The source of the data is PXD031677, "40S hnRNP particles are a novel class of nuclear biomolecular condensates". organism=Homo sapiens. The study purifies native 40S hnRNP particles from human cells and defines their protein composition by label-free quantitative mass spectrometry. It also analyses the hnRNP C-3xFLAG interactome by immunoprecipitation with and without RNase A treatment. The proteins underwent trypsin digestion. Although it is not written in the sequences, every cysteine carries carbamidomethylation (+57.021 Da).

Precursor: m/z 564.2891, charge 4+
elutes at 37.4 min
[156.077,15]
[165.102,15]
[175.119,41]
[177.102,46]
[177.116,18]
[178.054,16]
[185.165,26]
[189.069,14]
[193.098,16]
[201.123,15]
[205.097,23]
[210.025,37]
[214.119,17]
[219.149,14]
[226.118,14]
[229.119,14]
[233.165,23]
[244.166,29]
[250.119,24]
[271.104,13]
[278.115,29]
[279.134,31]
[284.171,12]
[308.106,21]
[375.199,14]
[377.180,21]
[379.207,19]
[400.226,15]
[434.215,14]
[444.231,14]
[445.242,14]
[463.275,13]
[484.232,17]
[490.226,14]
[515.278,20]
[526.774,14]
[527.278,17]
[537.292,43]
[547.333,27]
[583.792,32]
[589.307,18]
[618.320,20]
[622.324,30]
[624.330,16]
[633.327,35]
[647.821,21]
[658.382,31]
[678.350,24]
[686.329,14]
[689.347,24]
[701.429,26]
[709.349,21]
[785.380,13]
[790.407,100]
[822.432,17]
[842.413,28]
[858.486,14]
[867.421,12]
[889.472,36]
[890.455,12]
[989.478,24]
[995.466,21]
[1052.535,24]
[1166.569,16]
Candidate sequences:
1. VAGHSLGYGFVNYVTAKDAER 99%
Chemical formula: C101H152N28O31
Mass error: +4.2 ppm
Share of listed intensity explained: 40%
Cleavages seen: 13 of 20
Protein's organism: Homo sapiens
Neutral mass: 2253.127 Da
Explained peaks: y1 at 175.119, y3 at 375.199, y4 at 490.226, y5 at 618.320, y6 at 689.347, y7 at 790.407, y8 at 889.472, y8^2 at 445.242, y9 at 1052.535, y9^2 at 526.774, y10 at 1166.569, y10^2 at 583.792, y11^2 at 633.327, b7 at 622.324, b8 at 785.380, b9 at 842.413, b10 at 989.478, y11-18^2 at 624.330, b5-18 at 434.215, internal-GYG at 278.115, internal-VNY at 377.180, y9^2 M+1 at 527.278